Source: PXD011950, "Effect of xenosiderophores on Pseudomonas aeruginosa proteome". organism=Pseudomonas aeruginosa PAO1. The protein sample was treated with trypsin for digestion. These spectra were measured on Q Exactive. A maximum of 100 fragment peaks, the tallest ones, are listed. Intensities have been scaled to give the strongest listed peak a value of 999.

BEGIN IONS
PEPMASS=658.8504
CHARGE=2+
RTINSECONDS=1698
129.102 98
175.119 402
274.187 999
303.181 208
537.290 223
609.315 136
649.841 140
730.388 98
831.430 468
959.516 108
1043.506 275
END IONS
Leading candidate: VGSNKTQNVDVR, probability 99%
Molecular formula: C53H93N19O20
Organism: Pseudomonas aeruginosa
Residues whose order the peaks leave open: G2-S3, Q7-D10
Peak assignments:
- y1, 175.119
- y2, 274.187
- y6, 730.388
- y7, 831.430
- y8, 959.516
- y9(2+), 537.290
- y11(2+), 609.315
- b10, 1043.506
- a2, 129.102
- precursor-18(2+), 649.841